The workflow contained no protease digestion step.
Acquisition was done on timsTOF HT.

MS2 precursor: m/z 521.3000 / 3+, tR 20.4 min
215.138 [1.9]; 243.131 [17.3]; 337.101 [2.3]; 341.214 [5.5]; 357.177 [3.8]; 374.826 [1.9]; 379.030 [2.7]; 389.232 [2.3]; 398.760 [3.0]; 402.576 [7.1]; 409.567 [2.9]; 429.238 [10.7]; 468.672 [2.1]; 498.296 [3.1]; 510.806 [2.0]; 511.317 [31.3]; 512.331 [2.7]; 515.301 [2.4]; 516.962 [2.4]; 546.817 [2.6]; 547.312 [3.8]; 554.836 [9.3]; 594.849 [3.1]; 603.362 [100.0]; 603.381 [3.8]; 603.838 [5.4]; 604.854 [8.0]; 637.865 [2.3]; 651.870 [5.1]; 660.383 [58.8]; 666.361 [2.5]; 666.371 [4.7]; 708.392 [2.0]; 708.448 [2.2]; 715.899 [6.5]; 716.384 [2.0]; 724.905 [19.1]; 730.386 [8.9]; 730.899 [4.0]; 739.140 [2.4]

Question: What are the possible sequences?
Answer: LENPSPQAPARRLL
Match confidence: high

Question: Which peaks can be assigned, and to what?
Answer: a2 (215.138), b2 (243.131), b3 (357.177), y7(2+) (398.760), y11(3+) (402.576), y9(2+) (511.317), prec-H2O(3+) (515.301), y10(2+) (554.836), y11-NH3(2+) (594.849), y11(2+) (603.362), y12-NH3(2+) (651.870), y12(2+) (660.383), y6-NH3 (708.448), b13(2+) (715.899), y13-NH3(2+) (716.384), y13(2+) (724.905)